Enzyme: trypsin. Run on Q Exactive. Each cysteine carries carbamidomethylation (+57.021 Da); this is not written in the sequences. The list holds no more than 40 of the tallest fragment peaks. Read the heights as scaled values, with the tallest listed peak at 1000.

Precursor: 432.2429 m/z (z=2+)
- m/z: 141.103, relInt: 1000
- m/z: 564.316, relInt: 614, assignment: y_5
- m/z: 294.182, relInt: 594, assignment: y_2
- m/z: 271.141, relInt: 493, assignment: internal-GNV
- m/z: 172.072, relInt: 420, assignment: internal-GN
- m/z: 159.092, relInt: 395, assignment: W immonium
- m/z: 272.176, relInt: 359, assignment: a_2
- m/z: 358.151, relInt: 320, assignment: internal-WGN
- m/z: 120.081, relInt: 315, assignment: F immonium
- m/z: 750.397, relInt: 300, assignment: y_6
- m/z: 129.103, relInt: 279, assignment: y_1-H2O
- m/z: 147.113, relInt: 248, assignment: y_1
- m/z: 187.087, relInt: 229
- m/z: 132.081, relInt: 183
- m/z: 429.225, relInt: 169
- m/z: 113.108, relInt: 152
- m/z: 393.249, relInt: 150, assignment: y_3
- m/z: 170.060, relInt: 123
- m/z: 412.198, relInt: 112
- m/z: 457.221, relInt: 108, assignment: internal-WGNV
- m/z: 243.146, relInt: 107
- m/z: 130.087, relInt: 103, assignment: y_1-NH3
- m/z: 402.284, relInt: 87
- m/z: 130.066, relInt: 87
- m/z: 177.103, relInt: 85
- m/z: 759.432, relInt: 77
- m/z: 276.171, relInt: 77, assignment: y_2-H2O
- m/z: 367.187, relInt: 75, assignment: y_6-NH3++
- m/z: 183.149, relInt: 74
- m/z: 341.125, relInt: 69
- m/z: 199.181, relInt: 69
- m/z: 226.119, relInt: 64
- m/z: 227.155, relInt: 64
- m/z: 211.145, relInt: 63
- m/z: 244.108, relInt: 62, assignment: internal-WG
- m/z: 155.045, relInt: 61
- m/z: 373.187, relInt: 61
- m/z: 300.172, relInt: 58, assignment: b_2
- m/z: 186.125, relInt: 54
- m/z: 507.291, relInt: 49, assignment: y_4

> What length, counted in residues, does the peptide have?
7 residues in total.

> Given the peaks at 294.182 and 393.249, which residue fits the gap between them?
The spacing of 99.067 matches valine (V), whose residue mass is 99.068.

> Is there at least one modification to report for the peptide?
None.

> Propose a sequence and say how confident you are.
LWGNVFK
Certainty: 0.99

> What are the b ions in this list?
b2.

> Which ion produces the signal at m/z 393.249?
That peak, m/z 393.249, is y_3: the last 3 residues (VFK), charge 1+.

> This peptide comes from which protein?
Zuotin (NCU03009, Q1K934), residues 192 to 198.

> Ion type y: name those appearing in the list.
y1, y2, y3, y4, y5 and y6.